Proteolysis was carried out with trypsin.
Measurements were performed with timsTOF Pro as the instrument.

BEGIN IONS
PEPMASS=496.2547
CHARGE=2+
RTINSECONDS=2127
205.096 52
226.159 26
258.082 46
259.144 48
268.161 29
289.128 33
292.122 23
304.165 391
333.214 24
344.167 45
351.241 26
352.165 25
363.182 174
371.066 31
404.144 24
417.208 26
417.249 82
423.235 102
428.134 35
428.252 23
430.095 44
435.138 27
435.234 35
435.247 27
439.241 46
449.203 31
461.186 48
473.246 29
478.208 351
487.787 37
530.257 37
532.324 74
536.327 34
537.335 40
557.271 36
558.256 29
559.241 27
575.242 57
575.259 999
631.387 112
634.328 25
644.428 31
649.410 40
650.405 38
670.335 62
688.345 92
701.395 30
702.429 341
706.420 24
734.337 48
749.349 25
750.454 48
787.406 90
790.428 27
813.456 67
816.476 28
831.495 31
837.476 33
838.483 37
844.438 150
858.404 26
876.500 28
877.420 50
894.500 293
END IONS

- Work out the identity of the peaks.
  y(5) 575.26, b(3) 304.17, y(4) 478.21, y(3) 363.18, y(8) 844.44, y(6) 688.35, y(7) 787.41, b(4) 417.25, b(2) 205.10, y(4)-NH3 461.19, y(2)-NH3 289.13

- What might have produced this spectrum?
    FGVLPN[+0.9840]GMR: 99%

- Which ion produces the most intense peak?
  m/z 575.259, ion y(5), the last 5 residues (PNGMR), charge 1+.

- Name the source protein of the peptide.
  Peptidase, M16 family (CCNA_02721, A0A0H3CCX1), residues 77 to 85.